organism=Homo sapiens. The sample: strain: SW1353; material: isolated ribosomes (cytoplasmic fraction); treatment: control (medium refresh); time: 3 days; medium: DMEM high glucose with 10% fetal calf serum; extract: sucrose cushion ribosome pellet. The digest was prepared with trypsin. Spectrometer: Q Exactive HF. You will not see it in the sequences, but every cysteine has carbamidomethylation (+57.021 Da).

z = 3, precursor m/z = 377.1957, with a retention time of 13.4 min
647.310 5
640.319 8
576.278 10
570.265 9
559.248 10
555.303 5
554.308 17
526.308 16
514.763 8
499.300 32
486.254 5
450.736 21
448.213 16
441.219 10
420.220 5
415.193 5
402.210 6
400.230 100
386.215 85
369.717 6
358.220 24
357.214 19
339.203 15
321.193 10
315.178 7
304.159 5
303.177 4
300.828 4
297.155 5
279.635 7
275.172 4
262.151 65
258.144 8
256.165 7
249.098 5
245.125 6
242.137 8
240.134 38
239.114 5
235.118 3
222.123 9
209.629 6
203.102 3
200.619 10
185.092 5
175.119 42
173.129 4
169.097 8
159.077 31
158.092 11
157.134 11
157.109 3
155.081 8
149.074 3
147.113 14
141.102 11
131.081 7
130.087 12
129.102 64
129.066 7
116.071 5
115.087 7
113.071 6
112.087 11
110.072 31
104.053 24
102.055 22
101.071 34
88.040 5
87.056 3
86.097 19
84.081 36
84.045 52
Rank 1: RTGAPAQADSR (very high)
Modifications: none | Molecular formula: C44H76N18O17 | Calculated monoisotopic mass: 1128.5636 Da | Precursor error: +1.5 ppm | Explained intensity: 41% | Bonds covered: 7 of 10 | Species: Homo sapiens | Neutral mass: 1128.565 Da
Fragment annotation: [(84.045, "imm. Q-NH3"), (88.040, "imm. D"), (101.071, "imm. Q"), (112.087, "imm. R-NH3"), (157.109, "y1-H2O"), (158.092, "b3^2"), (175.119, "y1"), (240.134, "int(APA)"), (242.137, "b5^2"), (245.125, "y2-NH3"), (262.151, "y2"), (279.635, "y5-H2O^2"), (297.155, "int(PAQ)"), (315.178, "b3"), (358.220, "a4"), (386.215, "b4"), (448.213, "y4"), (526.308, "a6"), (554.308, "b6"), (559.248, "y5-NH3"), (576.278, "y5"), (647.310, "y6")]